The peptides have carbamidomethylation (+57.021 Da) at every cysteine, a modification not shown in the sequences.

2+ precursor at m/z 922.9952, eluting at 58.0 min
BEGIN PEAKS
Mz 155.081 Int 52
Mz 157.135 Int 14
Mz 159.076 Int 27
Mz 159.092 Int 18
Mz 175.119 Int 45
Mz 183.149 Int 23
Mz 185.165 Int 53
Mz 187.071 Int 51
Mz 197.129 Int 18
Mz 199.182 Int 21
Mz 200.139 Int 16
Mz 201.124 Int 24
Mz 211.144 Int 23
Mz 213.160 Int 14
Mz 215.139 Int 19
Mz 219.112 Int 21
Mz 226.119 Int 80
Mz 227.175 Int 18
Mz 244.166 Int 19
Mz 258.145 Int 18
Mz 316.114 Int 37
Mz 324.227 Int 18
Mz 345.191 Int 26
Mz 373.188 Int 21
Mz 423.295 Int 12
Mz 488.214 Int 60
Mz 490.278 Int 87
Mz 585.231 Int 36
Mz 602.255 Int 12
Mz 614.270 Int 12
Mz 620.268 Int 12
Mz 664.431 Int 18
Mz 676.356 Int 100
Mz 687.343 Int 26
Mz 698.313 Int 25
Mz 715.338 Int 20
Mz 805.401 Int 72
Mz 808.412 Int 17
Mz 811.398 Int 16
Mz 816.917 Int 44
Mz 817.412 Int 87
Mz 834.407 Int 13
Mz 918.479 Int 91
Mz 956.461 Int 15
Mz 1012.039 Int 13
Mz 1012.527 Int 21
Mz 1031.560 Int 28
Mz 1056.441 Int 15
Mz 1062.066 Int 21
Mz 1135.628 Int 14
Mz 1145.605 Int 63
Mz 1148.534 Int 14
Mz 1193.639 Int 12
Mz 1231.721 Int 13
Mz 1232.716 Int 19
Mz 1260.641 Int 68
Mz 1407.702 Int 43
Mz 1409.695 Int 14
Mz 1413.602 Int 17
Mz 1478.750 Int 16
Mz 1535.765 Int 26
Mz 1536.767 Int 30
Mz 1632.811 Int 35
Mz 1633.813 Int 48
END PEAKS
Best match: VLPGAFDNLLEWPFAR [0.90]
PTMs: none
Elemental formula: C89H129N21O22
Mass error: +7.4 ppm
Bonds covered: 12 of 15
Protein match: TNF receptor-associated factor 4 (TRAF4, Q9BUZ4)
Organism: Homo sapiens
Stretches of unproven order: V1-L2, P13-A15
Marked peaks:
y1	175.12
y4	490.28
y5	676.36
y6	805.40
y7	918.48
y8	1031.56
y9	1145.61
y10	1260.64
y11	1407.70
y12	1478.75
y13	1535.77
y14	1632.81
y14^2	816.92
b2	213.16
y14-NH3^2	808.41
a2	185.17
internal PG	155.08
internal LP-CO	183.15
internal LL-CO	199.18
internal LP	211.14
internal AF	219.11
internal PGA	226.12
internal LL	227.18
internal PGAF	373.19
internal PGAFD	488.21
internal PGAFDN	602.26
W immonium	159.09
y14^2 isotope	817.41
y13 isotope	1536.77
y14 isotope	1633.81

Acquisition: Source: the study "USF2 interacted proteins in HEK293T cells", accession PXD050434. organism=Homo sapiens. The sample: strain: HEK293T; material: cells; genotype: overexpression of GFP-USF2; treatment: GFP-Trap pull-down (bait GFP-USF2); extract: GFP-Trap eluate. Proteins were subjected to digestion with trypsin. Acquisition details: instrument Orbitrap Exploris 240, fragmentation HCD.